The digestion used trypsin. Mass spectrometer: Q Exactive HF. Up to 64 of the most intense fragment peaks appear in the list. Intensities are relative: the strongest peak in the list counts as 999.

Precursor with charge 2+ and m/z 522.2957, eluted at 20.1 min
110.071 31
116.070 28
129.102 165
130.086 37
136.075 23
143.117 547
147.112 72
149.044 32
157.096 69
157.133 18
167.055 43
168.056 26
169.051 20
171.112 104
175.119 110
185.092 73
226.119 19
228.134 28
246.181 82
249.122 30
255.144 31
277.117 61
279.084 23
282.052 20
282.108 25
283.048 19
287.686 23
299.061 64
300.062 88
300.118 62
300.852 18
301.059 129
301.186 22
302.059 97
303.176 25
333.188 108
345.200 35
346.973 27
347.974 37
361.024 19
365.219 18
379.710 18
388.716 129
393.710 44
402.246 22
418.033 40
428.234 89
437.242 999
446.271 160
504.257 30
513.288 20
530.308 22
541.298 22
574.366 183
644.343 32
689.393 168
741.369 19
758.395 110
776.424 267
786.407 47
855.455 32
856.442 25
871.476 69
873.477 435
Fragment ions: 143.117: a2+; 157.096: internal PS-CO; 171.112: b2+; 175.119: y1+; 185.092: internal PS; 282.108: internal PSD-H2O; 287.686: y5++; 300.118: internal PSD; 333.188: y3+; 345.200: y6++; 379.710: y7-H2O++; 388.716: y7++; 428.234: y8-H2O++; 437.242: y8++; 446.271: y4+; 513.288: precursor-H2O++; 541.298: internal PSDKI; 574.366: y5+; 689.393: y6+; 776.424: y7+; 856.442: y8-NH3+; 873.477: y8+
Proposed peptides:
* GIPSDKISAR (99%)
Modifications: none
Elemental formula: C44H78N14O15
Cleavages seen: 7 of 9
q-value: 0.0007